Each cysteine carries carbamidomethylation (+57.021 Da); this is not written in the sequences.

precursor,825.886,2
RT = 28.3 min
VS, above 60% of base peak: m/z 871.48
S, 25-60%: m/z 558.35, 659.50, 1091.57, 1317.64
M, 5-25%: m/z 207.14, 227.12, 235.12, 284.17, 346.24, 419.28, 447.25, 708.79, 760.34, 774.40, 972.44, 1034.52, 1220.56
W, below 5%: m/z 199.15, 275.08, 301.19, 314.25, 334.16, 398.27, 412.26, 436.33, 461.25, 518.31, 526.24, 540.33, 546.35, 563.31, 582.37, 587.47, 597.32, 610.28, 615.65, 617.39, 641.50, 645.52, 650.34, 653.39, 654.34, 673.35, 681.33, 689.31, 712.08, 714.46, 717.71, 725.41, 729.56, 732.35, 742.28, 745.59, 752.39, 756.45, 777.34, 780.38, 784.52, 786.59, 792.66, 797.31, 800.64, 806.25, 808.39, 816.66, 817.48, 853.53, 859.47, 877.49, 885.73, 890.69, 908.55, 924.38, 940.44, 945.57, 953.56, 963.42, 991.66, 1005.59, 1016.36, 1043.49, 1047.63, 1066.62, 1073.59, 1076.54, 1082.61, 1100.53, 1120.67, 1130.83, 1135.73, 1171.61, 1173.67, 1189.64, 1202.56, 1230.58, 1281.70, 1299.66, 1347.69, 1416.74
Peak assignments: y4 at 346.24; y6 at 558.35; y7 at 673.35; y8 at 774.40; y9 at 871.48; y9^2+ at 436.33; y10 at 1034.52; y11 at 1091.57; y12 at 1220.56; y13 at 1317.64; y13^2+ at 659.50; b2 at 235.12; b3 at 334.16; b7 at 780.38; b8 at 877.49; y6-H2O at 540.33; y9-H2O at 853.53; y11-H2O at 1073.59; y12-H2O at 1202.56; y13-H2O at 1299.66; b8-H2O at 859.47; a2 at 207.14; a7 at 752.39
Best hit: YAVPEGYPTDPDAGAK
Probability: 0.99
PTMs: none; Bond coverage: 10 of 15; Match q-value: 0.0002; Measured neutral mass: 1649.757 Da; Residues whose order the peaks leave open: Y1-A2, P11-D12, A13-K16

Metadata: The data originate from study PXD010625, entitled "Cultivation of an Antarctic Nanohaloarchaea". Recorded for this sample: run type: fraction series; organism: Candidatus Nanohaloarchaeum antarcticus with Halorubrum lacusprofundi (enrichment co-culture); material: cells (whole cell protein extract); extract: SDS-PAGE gel slice, in-gel trypsin digest; fraction: gel slice 52-95 kDa. Digested with trypsin. The measurements were made on Orbitrap Fusion Lumos. Low-resolution MS/MS; allow 0.5 m/z on fragment masses.